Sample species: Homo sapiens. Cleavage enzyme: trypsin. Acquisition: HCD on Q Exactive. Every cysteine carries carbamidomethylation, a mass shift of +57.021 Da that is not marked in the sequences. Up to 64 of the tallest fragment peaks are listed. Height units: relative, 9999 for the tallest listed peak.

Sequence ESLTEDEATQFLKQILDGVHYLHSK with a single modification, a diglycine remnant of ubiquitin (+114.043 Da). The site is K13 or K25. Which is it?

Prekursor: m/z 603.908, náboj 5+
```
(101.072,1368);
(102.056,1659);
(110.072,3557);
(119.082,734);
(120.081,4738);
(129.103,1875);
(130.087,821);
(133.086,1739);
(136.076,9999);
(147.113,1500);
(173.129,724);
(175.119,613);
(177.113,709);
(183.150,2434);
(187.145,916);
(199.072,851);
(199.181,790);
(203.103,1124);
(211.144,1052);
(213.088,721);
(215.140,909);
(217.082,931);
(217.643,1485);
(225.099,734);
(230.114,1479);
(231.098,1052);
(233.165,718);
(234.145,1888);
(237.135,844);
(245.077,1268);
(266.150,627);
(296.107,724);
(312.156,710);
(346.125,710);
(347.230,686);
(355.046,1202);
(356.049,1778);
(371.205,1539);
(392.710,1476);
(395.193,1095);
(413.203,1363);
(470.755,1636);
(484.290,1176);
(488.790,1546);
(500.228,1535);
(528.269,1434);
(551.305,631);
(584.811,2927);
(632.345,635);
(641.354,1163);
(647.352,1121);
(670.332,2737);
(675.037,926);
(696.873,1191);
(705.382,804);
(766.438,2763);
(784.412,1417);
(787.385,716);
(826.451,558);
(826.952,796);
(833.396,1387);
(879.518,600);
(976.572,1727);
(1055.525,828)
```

K13 fits y2+ at 234.145, y8++ at 470.755 and y10++ at 584.811; the alternative, K25, fails to. So it is K13: ESLTEDEATQFLK[+114.0429]QILDGVHYLHSK.

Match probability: 0.99
Fragment annotation: 101.072 is imm Q | 102.056 is a1+ | 110.072 is imm H | 120.081 is imm F | 129.103 is y1-H2O+ | 130.087 is y1-NH3+ | 136.076 is imm Y | 147.113 is y1+ | 187.145 is LT-CO internal | 199.072 is b2-H2O+ | 203.103 is TE-CO internal | 213.088 is TE-H2O internal | 215.140 is LT internal | 217.082 is b2+ | 230.114 is TQ internal | 231.098 is TE internal | 234.145 is y2+ | 237.135 is VH internal | 245.077 is ED internal | 312.156 is b3-H2O+ | 346.125 is TED internal | 371.205 is y3+ | 392.710 is y6++ | 413.203 is b4-H2O+ | 470.755 is y8++ | 484.290 is y4+ | 528.269 is y9++ | 551.305 is y13+++ | 584.811 is y10++ | 632.345 is y11-H2O++ | 641.354 is y11++ | 647.352 is y5+ | 696.873 is y12-NH3++ | 705.382 is y12++ | 784.412 is y6+ | 826.451 is y13++ | 826.952 is y13++ 13C | 1055.525 is y9+
Another precursor seems to contribute: HSQFIGYPITLYLEK, charge 3, m/z 603.66; its peaks: 225.099 is b2+ | 500.228 is b4+ | 670.332 is b6+ | 766.438 is y6+ | 833.396 is b7+ | 879.518 is y7+ | 976.572 is y8+